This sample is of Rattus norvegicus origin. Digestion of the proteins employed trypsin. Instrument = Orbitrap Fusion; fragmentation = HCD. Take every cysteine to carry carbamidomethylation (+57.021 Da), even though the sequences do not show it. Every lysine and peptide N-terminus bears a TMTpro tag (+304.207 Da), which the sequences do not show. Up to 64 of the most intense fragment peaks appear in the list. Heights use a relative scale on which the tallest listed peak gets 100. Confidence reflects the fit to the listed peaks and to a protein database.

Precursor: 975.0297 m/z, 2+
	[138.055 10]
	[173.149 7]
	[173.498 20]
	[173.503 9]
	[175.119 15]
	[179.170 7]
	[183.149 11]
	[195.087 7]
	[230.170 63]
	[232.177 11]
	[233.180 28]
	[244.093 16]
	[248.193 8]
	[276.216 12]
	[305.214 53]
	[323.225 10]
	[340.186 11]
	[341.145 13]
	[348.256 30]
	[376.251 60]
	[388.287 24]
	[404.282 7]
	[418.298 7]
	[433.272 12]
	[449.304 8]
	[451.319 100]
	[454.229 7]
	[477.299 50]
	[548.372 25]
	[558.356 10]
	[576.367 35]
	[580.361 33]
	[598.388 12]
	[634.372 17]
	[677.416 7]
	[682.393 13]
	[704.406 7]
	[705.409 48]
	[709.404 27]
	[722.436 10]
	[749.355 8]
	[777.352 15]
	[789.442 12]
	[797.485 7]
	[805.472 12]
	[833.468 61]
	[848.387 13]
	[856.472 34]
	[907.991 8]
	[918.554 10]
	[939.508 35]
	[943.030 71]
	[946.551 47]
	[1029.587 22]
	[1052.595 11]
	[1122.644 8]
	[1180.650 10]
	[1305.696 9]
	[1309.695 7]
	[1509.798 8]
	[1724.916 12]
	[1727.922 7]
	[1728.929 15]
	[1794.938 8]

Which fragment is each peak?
{"305.214": "whole tag", "348.256": "a1", "376.251": "b1", "449.304": "a2", "451.319": "y1", "477.299": "b2", "548.372": "a3", "558.356": "b3-H2O", "576.367": "b3", "580.361": "y2", "677.416": "a4", "705.409": "b4", "709.404": "y3", "805.472": "a5", "833.468": "b5", "856.472": "y4", "918.554": "a6", "939.508": "y5-CH4SO", "943.030": "precursor-CH4SO 2+", "946.551": "b6", "1029.587": "b7-CH4SO", "1052.595": "y6-CH4SO", "1180.650": "y7-CH4SO", "1305.696": "b9-CH4SO", "1309.695": "y8-CH4SO"}

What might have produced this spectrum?
ATVEQLM(+15.99)FEEK
P(correct): 99%

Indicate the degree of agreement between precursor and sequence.
Theoretical m/z = 975.0309, thus error = -1.2 ppm.

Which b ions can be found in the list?
b1, b2, b3, b4, b5 and b6.